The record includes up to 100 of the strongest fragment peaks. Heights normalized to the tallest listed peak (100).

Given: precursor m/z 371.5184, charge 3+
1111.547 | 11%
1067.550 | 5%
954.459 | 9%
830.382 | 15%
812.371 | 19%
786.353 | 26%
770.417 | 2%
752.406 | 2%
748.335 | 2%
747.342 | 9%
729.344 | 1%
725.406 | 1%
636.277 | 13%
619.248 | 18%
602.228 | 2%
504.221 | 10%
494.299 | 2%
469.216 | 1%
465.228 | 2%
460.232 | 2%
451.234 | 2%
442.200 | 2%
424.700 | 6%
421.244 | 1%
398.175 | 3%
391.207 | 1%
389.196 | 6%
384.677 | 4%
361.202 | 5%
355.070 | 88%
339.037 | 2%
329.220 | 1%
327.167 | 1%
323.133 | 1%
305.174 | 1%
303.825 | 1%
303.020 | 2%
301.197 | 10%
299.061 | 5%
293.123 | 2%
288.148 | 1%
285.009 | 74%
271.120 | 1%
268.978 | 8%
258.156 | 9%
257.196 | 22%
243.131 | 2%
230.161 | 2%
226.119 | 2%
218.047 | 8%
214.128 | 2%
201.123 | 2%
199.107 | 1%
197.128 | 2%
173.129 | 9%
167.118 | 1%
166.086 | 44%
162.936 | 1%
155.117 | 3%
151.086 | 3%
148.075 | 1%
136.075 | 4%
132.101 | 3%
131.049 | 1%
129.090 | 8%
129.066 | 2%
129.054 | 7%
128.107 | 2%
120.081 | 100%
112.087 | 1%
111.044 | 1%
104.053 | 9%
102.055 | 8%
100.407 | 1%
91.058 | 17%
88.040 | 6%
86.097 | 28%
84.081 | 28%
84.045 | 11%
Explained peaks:
mz,ion
166.086,y1
494.299,y4
258.156,b2
389.196,b3
504.221,b4
619.248,b5
747.342,b6
424.700,b7 2+
148.075,y1-H2O
602.228,b5-NH3
729.344,b6-H2O
830.382,b7-H2O
465.228,b8-H2O 2+
230.161,a2
361.202,a3
329.220,int KTV
84.081,imm(K-NH3)
88.040,imm(D)
104.053,imm(M)
112.087,imm(R-NH3)
120.081,imm(F)
Proposed sequence: RTMDDKTVF
Match confidence: 99%
PTMs: none
Monoisotopic mass: 1111.5332 Da
Precursor mass error: +0.2 ppm
Share of listed intensity explained: 38%
Observed mass: 1111.533 Da

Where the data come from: The sample was prepared from Homo sapiens. Sample conditions: extract: MHC class I immunoprecipitated peptides. Measurement was carried out with no protease digestion. For these measurements the instrument was orbitrap.